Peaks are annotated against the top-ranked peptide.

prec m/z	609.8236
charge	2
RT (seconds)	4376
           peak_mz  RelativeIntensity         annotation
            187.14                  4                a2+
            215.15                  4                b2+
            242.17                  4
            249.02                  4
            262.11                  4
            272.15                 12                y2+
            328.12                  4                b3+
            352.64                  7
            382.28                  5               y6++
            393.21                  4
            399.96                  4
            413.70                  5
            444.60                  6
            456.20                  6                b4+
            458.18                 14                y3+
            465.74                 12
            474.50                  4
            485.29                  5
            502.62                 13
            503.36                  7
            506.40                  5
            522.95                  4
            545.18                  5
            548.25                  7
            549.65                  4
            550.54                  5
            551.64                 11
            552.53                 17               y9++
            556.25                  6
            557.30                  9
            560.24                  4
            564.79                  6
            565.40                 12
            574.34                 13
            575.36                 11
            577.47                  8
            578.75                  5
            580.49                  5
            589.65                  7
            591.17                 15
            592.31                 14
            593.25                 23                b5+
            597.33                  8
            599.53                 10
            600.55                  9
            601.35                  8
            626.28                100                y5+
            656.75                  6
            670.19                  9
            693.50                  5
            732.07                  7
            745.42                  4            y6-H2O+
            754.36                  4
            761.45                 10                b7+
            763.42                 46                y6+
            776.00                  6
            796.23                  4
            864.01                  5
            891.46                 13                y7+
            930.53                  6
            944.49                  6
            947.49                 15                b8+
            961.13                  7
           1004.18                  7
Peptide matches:
#1 DVLQHPAWPR 99%
Chemical formula: C56H83N17O14
Intensity explained: 45%
Bonds covered: 7 of 9
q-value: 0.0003
Neutral mass: 1217.633 Da
Residues the ladder does not order: P6-A7, P9-R10

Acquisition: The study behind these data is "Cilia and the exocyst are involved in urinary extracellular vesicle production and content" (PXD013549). The sample comes from Canis lupus familiaris. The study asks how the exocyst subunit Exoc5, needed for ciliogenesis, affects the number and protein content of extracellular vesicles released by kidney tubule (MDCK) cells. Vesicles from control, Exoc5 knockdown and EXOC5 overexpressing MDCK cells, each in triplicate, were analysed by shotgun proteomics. Recorded for this sample: strain: MDCK; material: extracellular vesicles from conditioned medium; medium: MEM with 5% exosome-depleted FBS; extract: ultracentrifugation pellet, tryptic digest. Enzyme: trypsin. The measurements were made on LTQ Orbitrap Elite. Fragments were measured at unit resolution, so match them within 0.5 m/z.